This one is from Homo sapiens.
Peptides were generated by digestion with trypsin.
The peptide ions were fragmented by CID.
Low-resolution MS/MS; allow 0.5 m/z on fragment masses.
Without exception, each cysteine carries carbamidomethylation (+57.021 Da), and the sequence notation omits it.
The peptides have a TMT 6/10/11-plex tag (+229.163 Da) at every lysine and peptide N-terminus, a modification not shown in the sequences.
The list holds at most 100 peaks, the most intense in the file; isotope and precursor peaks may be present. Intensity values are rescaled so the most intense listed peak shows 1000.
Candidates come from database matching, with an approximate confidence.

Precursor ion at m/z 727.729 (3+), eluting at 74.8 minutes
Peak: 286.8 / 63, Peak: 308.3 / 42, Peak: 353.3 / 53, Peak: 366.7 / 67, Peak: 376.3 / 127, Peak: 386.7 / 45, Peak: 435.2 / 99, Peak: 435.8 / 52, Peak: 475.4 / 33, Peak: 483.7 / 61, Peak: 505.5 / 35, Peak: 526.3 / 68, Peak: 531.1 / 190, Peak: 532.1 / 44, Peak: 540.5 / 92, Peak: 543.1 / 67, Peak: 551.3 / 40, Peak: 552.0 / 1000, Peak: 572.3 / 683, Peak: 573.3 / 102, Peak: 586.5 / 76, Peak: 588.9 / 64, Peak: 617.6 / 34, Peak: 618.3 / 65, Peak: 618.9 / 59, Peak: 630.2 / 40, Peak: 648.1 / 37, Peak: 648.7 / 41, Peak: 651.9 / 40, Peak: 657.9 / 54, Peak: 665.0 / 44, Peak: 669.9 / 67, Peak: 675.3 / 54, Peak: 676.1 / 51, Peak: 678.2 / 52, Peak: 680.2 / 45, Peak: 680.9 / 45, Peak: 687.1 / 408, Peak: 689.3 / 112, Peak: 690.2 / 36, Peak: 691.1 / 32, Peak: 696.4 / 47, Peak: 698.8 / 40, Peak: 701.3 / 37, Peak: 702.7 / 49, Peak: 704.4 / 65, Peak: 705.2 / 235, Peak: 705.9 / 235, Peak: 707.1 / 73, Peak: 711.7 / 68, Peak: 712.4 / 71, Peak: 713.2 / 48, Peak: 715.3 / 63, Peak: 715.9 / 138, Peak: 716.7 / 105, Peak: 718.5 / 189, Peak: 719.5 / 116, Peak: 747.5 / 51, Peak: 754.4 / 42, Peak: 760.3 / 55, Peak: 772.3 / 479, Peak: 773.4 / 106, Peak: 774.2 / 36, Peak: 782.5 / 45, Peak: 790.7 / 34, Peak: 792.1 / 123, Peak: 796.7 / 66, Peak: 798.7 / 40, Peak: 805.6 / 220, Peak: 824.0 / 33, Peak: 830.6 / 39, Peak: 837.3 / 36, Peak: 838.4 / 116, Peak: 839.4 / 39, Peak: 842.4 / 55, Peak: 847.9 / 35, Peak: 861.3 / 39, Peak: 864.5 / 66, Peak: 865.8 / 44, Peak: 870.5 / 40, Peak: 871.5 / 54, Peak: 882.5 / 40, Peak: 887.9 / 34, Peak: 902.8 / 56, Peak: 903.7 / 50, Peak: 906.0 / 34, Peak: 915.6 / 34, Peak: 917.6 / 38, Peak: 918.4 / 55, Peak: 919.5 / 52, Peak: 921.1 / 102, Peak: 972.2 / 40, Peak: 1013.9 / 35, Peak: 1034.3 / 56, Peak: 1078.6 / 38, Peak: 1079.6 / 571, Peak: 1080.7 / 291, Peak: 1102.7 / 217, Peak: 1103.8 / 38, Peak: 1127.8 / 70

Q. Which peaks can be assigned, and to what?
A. y1 +K at 376.3, y2 +V at 475.4, y3 +P at 572.3, y7 at 1102.7, y7(2+) at 552.0, y10(2+) +PPL at 705.2, b4 at 772.3, b7 +PPL at 1079.6, b7(2+) at 540.5, b11(2+) at 805.6, b10-H2O(2+) at 716.7, y3 13C at 573.3, b4 13C at 773.4, b7 13C at 1080.7, y7 13C at 1103.8

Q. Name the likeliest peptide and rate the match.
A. QNNWPPLPSWCPVK
Match confidence: 99%

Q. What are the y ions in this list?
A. y1, y2, y3, y7 and y10.

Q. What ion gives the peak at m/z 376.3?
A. The signal at m/z 376.3 corresponds to y1, namely the last residue (K), charge 1+.

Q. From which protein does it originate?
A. Secretory carrier-associated membrane protein 2 (SCAMP2, O15127), residues 117 to 130.